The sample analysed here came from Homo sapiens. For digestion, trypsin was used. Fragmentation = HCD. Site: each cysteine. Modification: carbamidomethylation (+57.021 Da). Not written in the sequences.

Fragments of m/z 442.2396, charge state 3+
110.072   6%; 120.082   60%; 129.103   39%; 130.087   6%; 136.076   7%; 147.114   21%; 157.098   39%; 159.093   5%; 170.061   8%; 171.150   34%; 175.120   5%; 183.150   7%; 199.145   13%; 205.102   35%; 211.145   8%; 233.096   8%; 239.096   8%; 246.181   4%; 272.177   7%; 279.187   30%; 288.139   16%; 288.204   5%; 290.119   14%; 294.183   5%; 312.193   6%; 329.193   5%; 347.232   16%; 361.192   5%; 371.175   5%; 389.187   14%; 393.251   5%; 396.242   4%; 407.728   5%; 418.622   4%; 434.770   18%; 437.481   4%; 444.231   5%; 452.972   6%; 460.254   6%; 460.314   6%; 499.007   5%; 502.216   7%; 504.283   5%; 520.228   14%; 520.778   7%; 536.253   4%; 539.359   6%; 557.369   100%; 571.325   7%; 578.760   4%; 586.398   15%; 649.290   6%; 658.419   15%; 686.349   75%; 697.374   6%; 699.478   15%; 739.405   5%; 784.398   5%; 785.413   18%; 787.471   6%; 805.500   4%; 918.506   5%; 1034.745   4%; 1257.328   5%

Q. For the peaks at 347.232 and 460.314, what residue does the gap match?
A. Peak-to-peak difference 113.082; matches leucine or isoleucine (L/I), residue mass 113.084.

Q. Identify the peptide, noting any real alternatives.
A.
1. TMGVMFTPLTVK (99%)

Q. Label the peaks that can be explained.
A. 147.114 is y1, 246.181 is y2, 347.232 is y3, 460.314 is y4, 557.369 is y5, 279.187 is y5^2+, 658.419 is y6, 233.096 is b2, 290.119 is b3, 389.187 is b4, 520.228 is b5, 129.103 is y1-H2O, 130.087 is y1-NH3, 539.359 is y5-H2O, 787.471 is y7-H2O, 918.506 is y8-H2O, 460.254 is y8-NH3^2+, 371.175 is b4-H2O, 502.216 is b5-H2O, 649.290 is b6-H2O, 205.102 is a2, 361.192 is a4, 157.098 is internal GV, 183.150 is internal PL-CO, 211.145 is internal PL, 288.139 is internal MGV, 294.183 is internal TPL-H2O, 312.193 is internal TPL, 120.082 is imm. F

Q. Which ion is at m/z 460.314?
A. Identity of m/z 460.314: y4 - the last 4 residues (LTVK), charge 1+.

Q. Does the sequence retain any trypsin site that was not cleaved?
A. Missed cleavages: none.

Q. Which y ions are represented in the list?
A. y1, y2, y3, y4, y5 and y6.

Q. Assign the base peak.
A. m/z 557.369 corresponds to y5, i.e. the last 5 residues (PLTVK), charge 1+.